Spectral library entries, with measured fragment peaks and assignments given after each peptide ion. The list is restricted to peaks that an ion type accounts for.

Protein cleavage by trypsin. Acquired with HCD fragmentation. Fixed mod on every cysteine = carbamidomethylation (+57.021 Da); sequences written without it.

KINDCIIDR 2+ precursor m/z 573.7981
175.119:52.9 (y1+) | 390.107:10.4 (NDC internal) | 676.334:26.0 (y5+)
791.363:29.6 (y6+) | 905.411:100.0 (y7+) | 1018.488:50.1 (y8+)
Conf.: 99%

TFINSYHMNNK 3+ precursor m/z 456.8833
147.113:13.0 (y1+) | 221.128:100.0 (a2+) | 228.134:6.5 (IN internal)
249.124:10.3 (b2+) | 261.157:9.8 (y2+) | 322.153:6.1 (y5++)
375.199:12.6 (y3+) | 388.164:6.0 (SYH internal) | 495.710:6.2 (y8-NH3++)
504.222:8.4 (y8++) | 506.240:12.7 (y4+) | 643.299:17.2 (y5+)
806.363:8.9 (y6+) | 1007.433:12.4 (y8+)
Conf.: 99%

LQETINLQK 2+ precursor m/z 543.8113
129.103:42.2 (y1-H2O+) | 130.086:30.4 (y1-NH3+) | 147.113:43.2 (y1+)
225.123:29.2 (b2-NH3+) | 242.150:62.2 (b2+) | 257.159:14.6 (y2-H2O+)
275.172:27.9 (y2+) | 388.252:32.8 (y3+) | 478.264:46.5 (y8-H2O++)
502.298:53.2 (y4+) | 682.334:17.6 (b6-NH3+) | 716.435:38.7 (y6+)
827.459:21.5 (y7-H2O+) | 845.470:100.0 (y7+) | 956.501:37.7 (y8-NH3+)
973.534:23.8 (y8+)
Conf.: 99%

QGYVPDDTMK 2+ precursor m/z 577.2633
129.102:21.8 (y1-H2O+) | 130.086:13.8 (y1-NH3+) | 136.075:44.8 (Y immonium)
147.113:16.4 (y1+) | 168.077:19.9 (b2-H2O+) | 169.060:6.4 (b2-NH3+)
186.087:14.8 (b2+) | 213.088:7.0 (PD internal) | 278.152:5.8 (y2+)
328.113:16.1 (PDD internal) | 331.140:11.8 (b3-H2O+) | 332.120:14.3 (b3-NH3+)
349.150:18.4 (b3+) | 353.657:16.7 (y6++) | 379.202:14.1 (y3+)
429.162:13.8 (PDDT internal) | 430.212:14.0 (b4-H2O+) | 494.228:19.5 (y4+)
560.201:11.2 (PDDTM internal) | 568.256:10.4 (precursor-H2O++) | 609.260:8.5 (y5+)
706.306:100.0 (y6+) | 757.315:7.9 (b7-H2O+) | 805.385:10.1 (y7+)
Conf.: 99%